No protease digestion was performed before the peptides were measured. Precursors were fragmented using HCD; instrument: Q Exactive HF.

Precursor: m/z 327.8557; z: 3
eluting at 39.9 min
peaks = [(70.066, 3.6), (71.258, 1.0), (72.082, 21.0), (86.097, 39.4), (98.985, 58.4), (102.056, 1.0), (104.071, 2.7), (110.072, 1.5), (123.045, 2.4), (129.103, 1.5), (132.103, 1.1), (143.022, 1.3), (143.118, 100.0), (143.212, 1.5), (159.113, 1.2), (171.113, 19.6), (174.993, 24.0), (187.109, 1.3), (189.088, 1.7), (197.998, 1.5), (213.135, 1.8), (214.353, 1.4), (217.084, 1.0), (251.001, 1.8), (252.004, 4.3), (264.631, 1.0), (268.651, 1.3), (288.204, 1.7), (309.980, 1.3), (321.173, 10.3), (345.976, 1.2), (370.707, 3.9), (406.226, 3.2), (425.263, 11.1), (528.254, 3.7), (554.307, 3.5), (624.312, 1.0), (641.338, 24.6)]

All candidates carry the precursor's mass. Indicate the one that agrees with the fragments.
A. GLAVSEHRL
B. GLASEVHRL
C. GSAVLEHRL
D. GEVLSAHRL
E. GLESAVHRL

GLAVSEHRL, option A. Matched b and y ion counts: 10 for A, 7 for B, 5 for C, 4 for D and 6 for E.

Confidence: 0.99
Assignments: {"72.082": "immonium V", "86.097": "immonium L/I", "102.056": "immonium E", "110.072": "immonium H", "132.103": "y1", "143.118": "a2", "159.113": "internal-VS-CO", "171.113": "b2", "187.109": "internal-VS", "189.088": "internal-SE-CO", "213.135": "y3(2+)", "217.084": "internal-SE", "268.651": "y4-H2O(2+)", "288.204": "y2", "321.173": "y5(2+)", "370.707": "y6(2+)", "406.226": "y7(2+)", "425.263": "y3", "554.307": "y4", "624.312": "y5-NH3", "641.338": "y5"}